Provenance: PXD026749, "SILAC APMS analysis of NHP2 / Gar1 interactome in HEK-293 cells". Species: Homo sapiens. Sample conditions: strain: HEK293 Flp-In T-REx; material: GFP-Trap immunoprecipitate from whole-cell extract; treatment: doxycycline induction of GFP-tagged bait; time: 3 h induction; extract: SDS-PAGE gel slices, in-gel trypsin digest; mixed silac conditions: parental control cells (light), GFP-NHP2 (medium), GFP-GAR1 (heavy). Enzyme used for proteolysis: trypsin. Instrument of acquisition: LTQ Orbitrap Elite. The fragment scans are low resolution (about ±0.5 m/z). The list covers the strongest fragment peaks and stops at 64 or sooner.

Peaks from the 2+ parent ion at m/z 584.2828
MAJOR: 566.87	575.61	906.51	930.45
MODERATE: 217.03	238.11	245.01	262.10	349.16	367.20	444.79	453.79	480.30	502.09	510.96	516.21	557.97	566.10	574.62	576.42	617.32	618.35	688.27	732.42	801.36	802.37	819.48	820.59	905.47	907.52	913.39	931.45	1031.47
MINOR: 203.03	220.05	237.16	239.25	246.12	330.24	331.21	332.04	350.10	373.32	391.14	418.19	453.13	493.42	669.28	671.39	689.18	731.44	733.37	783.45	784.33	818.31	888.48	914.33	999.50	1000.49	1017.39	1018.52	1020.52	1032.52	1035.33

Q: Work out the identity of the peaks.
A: {"y2": 238.11, "b2-NH3": 245.01, "b2": 262.10, "b3-H2O": 331.21, "b3": 349.16, "y3": 367.20, "b4-H2O": 418.19, "y8-H2O(2+)": 444.79, "y8(2+)": 453.79, "y4": 480.30, "y9(2+)": 510.96, "prec-H2O(2+)": 575.61, "y5": 617.32, "y5 isotope": 618.35, "b6": 688.27, "b6 isotope": 689.18, "y6": 732.42, "y6 isotope": 733.37, "b7-H2O": 783.45, "b7": 801.36, "y7": 819.48, "y7 isotope": 820.59, "y8-H2O": 888.48, "y8": 906.51, "y8 isotope": 907.52, "b8-NH3": 913.39, "b8": 930.45, "b8 isotope": 931.45, "b9-H2O": 999.50, "b9-NH3": 1000.49, "b9": 1017.39, "b9 isotope": 1018.52, "y9": 1020.52}

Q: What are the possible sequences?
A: {"FNSSDHIESK(+4)": 0.99}